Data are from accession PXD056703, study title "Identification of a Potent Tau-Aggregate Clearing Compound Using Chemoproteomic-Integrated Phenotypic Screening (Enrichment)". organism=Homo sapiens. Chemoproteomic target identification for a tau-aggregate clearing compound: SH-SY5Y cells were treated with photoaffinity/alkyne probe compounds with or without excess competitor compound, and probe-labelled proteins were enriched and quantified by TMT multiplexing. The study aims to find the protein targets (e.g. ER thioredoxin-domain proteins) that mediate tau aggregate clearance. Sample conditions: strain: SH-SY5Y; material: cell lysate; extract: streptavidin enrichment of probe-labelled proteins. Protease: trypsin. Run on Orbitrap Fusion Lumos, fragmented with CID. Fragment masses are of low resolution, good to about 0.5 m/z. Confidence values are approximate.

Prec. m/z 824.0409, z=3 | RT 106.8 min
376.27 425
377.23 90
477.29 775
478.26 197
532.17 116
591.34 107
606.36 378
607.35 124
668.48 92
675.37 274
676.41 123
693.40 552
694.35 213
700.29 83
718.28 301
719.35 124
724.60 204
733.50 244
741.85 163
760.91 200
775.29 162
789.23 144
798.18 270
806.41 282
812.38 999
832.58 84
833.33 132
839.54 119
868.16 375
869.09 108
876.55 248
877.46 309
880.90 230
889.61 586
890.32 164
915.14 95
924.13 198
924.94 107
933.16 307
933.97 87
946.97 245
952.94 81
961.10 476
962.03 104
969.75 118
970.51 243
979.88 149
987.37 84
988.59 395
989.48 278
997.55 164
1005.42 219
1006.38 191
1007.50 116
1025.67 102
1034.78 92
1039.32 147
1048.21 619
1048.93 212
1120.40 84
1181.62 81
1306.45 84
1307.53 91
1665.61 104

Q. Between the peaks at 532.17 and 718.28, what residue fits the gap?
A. Difference 186.11, in line with tryptophan (W) (residue mass 186.08).

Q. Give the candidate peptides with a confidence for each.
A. TATEEWGTEDWNEDLSETK[TMT6plex]
Probability: 99%

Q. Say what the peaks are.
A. {"376.27": "y1", "377.23": "y1 13C", "477.29": "y2", "478.26": "y2 13C", "532.17": "b5", "606.36": "y3", "607.35": "y3 13C", "675.37": "y4-18", "693.40": "y4", "694.35": "y4 13C", "700.29": "b6-18", "718.28": "b6", "719.35": "b6 13C", "733.50": "y10^2", "775.29": "b7", "798.18": "y11^2", "806.41": "y5", "839.54": "y12-18^2", "889.61": "b15^2", "933.16": "b16^2", "961.10": "y14-18^2", "987.37": "b9-18", "988.59": "b17-18^2", "997.55": "b17^2", "1005.42": "b9", "1034.78": "y15^2", "1048.21": "b18^2", "1120.40": "b10", "1306.45": "b11"}

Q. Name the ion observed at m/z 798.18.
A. The ion observed at m/z 798.18 is y11^2. It represents the last 11 residues (EDWNEDLSETK), charge 2+.

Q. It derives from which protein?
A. Ubiquitin-associated protein 2-like (UBAP2L, Q14157), residues 239 to 257.